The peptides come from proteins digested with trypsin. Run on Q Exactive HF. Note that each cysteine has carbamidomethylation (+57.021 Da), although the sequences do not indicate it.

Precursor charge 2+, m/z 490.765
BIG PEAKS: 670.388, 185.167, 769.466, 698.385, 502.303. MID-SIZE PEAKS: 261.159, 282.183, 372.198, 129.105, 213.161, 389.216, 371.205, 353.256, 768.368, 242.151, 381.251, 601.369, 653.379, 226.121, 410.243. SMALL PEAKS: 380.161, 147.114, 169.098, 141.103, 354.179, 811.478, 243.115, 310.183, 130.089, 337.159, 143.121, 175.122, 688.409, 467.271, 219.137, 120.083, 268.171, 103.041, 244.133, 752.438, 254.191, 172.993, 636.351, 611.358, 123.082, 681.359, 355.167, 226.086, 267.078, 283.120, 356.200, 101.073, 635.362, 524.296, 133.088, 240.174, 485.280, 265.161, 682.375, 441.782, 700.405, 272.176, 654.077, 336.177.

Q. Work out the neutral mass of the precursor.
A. 979.515 Da, i.e. (m/z − 1.00728) × 2.

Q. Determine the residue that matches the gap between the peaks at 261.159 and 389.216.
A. Spacing 128.057 -> glutamine (Q), residue mass 128.059.

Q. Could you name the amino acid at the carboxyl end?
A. K = lysine.

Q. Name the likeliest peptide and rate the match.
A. LVS[+79.9663]VLQNK
Estimated confidence: 99%

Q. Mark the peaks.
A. 101.07 -> imm. Q, 129.11 -> y1-H2O, 130.09 -> y1-NH3, 147.11 -> y1, 185.17 -> a2, 213.16 -> b2, 242.15 -> int(LQ), 244.13 -> y2-NH3, 261.16 -> y2, 267.08 -> int(VS[+79.9663]), 282.18 -> b3-H3PO4, 371.21 -> y3-H2O, 380.16 -> b3, 381.25 -> b4-H3PO4, 389.22 -> y3, 441.78 -> prec-H3PO4++, 485.28 -> y4-NH3, 502.30 -> y4, 601.37 -> y5, 670.39 -> y6-H3PO4, 768.37 -> y6, 769.47 -> y7-H3PO4